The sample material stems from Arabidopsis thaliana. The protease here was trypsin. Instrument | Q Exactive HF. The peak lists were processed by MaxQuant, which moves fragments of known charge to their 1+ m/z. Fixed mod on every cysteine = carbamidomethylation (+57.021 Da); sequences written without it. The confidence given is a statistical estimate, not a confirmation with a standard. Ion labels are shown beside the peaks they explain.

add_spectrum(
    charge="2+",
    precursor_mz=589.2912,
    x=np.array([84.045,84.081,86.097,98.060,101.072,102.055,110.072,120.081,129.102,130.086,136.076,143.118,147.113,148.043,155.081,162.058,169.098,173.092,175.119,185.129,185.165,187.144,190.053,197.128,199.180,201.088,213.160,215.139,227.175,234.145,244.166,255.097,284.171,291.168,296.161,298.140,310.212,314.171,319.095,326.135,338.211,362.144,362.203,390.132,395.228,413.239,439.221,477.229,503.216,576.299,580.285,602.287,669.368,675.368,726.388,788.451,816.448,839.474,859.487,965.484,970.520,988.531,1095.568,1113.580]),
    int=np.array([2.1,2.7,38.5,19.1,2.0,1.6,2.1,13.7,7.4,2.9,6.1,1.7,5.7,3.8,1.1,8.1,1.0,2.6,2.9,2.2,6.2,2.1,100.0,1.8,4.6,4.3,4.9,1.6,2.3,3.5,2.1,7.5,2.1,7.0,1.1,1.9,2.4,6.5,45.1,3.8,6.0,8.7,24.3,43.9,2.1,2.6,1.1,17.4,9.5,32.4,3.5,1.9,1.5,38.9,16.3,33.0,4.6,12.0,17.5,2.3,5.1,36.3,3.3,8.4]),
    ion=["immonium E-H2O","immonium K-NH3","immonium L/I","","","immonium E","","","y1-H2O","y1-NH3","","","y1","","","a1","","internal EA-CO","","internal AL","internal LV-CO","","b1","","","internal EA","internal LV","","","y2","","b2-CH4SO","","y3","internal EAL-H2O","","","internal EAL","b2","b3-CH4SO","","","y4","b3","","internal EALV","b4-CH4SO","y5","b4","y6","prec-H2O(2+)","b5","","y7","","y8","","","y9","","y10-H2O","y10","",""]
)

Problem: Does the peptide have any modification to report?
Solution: Yes, this peptide has acetylation on the N-terminus and oxidation on M1.

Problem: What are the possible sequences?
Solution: {"[+42.0106]-M[+15.9949]EALVVDAGSK": "99%"}

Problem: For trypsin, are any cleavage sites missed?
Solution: Missed sites: 0.

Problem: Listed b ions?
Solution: b1, b2, b3, b4 and b5.